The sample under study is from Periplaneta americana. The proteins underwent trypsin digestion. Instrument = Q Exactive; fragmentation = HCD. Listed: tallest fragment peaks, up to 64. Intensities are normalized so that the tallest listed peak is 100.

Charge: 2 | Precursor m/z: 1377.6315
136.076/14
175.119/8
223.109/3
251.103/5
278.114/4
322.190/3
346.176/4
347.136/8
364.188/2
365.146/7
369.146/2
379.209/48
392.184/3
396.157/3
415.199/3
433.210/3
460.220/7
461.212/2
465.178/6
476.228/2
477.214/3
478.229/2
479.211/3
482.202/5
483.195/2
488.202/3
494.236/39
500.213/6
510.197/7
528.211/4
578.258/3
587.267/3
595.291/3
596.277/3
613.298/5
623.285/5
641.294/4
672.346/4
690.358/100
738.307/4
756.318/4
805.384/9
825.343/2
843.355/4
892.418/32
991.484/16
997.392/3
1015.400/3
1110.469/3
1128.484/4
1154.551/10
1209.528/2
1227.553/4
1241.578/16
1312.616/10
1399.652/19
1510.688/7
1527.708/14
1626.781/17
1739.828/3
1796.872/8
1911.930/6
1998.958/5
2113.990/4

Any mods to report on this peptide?
Yes, namely deamidation on N9 and deamidation on N23.

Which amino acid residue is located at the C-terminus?
Arginine (R)

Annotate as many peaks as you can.
ion	m/z
y1 +R	175.119
y2 +F	322.190
y3 +G	379.209
y4 +N[Deamidated]	494.236
y6 +PV	690.358
y7 +D	805.384
y8 +S	892.418
y9 +V	991.484
y10 +Y	1154.551
y11 +S	1241.578
y12 +A	1312.616
y13 +S	1399.652
y14 +Q	1527.708
y15 +V	1626.781
y17 +GI	1796.872
y18 +N[Deamidated]	1911.930
y19 +S	1998.958
y20 +D	2113.990
b3 +GGY	278.114
b4 +S	365.146
b5 +Y	528.211
b6 +L	641.294
b7 +D	756.318
b8 +S	843.355
b10 +N[Deamidated]G	1015.400
b11 +I	1128.484
b12 +V	1227.553
y4-H2O	476.228
y4-NH3	477.214
y14-NH3	1510.688
b4-H2O	347.136
b5-H2O	510.197
b6-H2O	623.285
b7-H2O	738.307
b8-H2O	825.343
b10-H2O	997.392
b11-H2O	1110.469
a5	500.213
a6	613.298
int. YS-CO	223.109
int. YS	251.103
int. SYL-H2O	346.176
int. SYL	364.188
int. YLD	392.184
int. SYLD	479.211
imm Y	136.076

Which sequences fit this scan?
GGYSYLDSN[Deamidated]GIVQSASYVSDPVN[Deamidated]GFR (very high, 99%)

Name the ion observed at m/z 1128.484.
The ion observed at m/z 1128.484 is b11. It represents the first 11 residues (GGYSYLDSNGI), charge 1+.